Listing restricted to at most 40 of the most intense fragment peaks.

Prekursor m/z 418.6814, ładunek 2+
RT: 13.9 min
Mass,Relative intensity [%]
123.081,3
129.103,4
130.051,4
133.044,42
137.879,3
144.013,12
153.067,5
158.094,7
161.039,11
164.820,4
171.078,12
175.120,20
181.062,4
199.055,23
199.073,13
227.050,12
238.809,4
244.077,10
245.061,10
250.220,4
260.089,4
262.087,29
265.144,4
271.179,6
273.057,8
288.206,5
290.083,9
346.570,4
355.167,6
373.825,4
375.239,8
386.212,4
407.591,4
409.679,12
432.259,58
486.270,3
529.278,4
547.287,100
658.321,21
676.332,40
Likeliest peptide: C[Carbamidomethyl]EDGSLR
Probability: 99%
PTMs: carbamidomethylation on C1
Monoisotopic mass: 835.3494 Da
Precursor error: -1.4 ppm
Bonds covered: 6 of 6
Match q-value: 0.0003
Identified fragments: 133.04 (a1); 158.09 (y1-17); 175.12 (y1); 260.09 (internal DGS); 262.09 (a2); 265.14 (y5-18^2); 271.18 (y2-17); 288.21 (y2); 290.08 (b2); 375.24 (y3); 409.68 (prec-18^2); 432.26 (y4); 529.28 (y5-18); 547.29 (y5); 658.32 (y6-18); 676.33 (y6)

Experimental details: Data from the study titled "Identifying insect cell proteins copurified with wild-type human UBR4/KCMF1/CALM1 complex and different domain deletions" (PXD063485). The sample comes from Trichoplusia ni. Recorded for this sample: strain: High Five cells; material: purified recombinant human UBR4/KCMF1/CALM1 complex with copurified insect proteins; extract: HisTrap affinity and size-exclusion purification. Protein cleavage by trypsin. Data were collected with HCD fragmentation on Orbitrap Exploris 480.